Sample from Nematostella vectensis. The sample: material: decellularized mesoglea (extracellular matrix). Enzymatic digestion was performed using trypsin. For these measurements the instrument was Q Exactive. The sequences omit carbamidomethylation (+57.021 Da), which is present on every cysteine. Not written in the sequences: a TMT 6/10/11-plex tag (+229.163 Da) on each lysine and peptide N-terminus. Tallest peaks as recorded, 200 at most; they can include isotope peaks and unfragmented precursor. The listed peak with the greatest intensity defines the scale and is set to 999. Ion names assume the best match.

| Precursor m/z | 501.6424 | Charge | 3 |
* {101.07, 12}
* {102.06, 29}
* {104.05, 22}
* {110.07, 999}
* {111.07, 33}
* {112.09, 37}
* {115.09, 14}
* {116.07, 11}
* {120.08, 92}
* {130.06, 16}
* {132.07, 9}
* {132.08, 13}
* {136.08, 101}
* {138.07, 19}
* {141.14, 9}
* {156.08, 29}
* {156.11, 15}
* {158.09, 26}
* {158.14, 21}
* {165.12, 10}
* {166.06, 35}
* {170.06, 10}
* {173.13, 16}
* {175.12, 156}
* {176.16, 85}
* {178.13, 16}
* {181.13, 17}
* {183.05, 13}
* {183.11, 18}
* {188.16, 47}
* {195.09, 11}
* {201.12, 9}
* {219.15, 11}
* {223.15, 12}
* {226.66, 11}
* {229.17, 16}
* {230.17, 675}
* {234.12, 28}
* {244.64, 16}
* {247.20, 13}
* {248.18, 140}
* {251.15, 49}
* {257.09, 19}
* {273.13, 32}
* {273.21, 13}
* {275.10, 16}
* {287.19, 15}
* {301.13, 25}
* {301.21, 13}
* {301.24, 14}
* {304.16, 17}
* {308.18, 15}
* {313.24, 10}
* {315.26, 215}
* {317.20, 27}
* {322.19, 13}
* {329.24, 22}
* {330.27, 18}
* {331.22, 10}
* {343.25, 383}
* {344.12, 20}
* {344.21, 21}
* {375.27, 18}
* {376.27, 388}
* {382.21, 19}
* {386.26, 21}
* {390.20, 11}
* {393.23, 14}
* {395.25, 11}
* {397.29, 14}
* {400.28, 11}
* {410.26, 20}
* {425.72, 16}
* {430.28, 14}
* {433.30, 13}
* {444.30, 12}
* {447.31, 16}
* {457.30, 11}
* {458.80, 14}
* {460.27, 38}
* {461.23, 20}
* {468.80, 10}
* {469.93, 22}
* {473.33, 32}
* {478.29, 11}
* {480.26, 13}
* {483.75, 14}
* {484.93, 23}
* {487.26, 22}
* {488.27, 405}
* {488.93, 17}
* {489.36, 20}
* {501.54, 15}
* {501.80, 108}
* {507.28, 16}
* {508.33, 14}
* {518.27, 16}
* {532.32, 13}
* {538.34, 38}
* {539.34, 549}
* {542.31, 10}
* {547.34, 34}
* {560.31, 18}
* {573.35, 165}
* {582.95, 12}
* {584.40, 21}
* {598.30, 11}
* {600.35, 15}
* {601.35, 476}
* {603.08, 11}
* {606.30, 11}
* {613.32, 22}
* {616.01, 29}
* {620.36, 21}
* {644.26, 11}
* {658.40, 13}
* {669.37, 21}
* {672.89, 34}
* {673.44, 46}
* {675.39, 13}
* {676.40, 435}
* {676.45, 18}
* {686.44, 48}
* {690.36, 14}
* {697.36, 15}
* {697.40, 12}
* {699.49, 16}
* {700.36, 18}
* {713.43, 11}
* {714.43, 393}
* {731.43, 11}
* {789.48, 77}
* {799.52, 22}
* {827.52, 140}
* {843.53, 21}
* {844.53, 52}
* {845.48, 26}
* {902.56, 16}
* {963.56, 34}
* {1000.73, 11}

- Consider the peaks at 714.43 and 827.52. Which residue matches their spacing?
  The distance between the peaks is 113.09, which fits the residue mass of leucine or isoleucine (L/I), 113.08.

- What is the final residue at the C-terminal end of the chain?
  Lysine, i.e. K.

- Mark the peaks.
  376.27 is y1 +K, 539.34 is y2 +Y, 676.40 is y3 +H, 789.48 is y4 +L, 395.25 is y4^2, 902.56 is y5 +L, 508.33 is y6^2 +I, 317.20 is b1 +S, 488.27 is b3 +GN, 601.35 is b4 +I, 714.43 is b5 +L, 827.52 is b6 +L, 697.40 is b5-NH3, 460.27 is a3, 573.35 is a4, 686.44 is a5, 799.52 is a6, 223.15 is int LH-CO, 251.15 is int LH, 273.13 is int HY-CO, 301.13 is int HY, 110.07 is imm(H), 136.08 is imm(Y), 230.17 is whole tag, 111.07 is imm(H) isotope

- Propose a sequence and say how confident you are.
  SGNILLHYK 99%

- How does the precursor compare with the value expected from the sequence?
  +2.1 ppm, based on a calculated m/z of 501.6414.

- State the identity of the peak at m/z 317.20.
  At m/z 317.20: b1, corresponding to the first residue (S), charge 1+.